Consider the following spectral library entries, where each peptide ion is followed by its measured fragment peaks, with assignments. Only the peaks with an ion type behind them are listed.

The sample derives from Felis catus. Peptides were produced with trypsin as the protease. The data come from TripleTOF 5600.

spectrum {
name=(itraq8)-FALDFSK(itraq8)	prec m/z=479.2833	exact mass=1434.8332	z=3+
peak_mz;Height;ion
424.2872;26;a1
452.2802;100;b1
523.3212;73;b2
538.3495;47;y2
636.4119;12;b3
685.4185;12;y3
751.4200;29;b4
}
Assignment confidence: good

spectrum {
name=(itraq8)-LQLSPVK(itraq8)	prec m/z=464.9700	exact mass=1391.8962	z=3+
peak_mz;Height;ion
418.2991;74;b1
451.3267;100;y1
546.3488;71;b2
550.3895;34;y2
647.4411;26;y3
659.4289;19;b3
}
Assignment confidence: firm